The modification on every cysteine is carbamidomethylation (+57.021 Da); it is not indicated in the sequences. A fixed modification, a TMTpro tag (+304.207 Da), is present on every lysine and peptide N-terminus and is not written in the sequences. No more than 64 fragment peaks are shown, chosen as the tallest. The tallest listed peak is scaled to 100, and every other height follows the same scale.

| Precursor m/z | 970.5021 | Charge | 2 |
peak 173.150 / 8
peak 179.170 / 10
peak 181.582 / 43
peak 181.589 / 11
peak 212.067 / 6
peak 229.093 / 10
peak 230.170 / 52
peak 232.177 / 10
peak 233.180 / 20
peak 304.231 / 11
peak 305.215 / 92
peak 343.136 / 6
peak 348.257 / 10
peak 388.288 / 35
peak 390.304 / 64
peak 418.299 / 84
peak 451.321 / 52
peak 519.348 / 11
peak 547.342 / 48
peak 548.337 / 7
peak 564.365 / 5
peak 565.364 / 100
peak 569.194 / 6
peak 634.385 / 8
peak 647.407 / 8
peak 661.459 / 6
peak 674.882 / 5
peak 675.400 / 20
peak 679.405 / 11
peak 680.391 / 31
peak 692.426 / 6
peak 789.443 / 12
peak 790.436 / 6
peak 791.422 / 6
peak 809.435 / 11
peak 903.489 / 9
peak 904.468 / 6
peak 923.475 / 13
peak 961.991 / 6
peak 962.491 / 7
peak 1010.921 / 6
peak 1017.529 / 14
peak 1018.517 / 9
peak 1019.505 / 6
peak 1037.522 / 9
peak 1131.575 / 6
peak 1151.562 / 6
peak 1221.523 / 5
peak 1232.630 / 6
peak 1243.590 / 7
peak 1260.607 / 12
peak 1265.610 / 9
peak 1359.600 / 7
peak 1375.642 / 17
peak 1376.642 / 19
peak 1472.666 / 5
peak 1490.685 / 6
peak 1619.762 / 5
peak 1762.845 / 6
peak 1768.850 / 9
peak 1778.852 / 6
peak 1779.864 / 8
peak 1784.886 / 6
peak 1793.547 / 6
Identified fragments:
229.09,int. NN
305.22,tag ion
343.14,int. NNN
390.30,a1
418.30,b1
451.32,y1
519.35,a2
547.34,b2
548.34,y2-17
565.36,y2
647.41,a3
675.40,b3
680.39,y3
789.44,b4
791.42,y4-18
809.44,y4
903.49,b5
923.48,y5
961.99,prec-17^2
962.49,prec-17^2+i
1017.53,b6
1019.51,y6-18
1037.52,y6
1131.58,b7
1151.56,y7
1243.59,b8-17
1260.61,b8
1265.61,y8
1375.64,b9
1376.64,y9-17
1472.67,b10-17
Proposed peptide: IEQNNNNEN[Deamidated]NK, probability 99%
Modified residues: deamidation on N9
Monoisotopic mass: 1938.9892 Da
Precursor error: +0.2 ppm
Bond coverage: 10 of 10
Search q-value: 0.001
Observed mass: 1938.990 Da

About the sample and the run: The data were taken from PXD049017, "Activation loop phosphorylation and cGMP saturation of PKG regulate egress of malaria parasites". This one is from Plasmodium falciparum 3D7. The proteins were cleaved with trypsin. Instrument: Orbitrap Eclipse; fragmentation: HCD.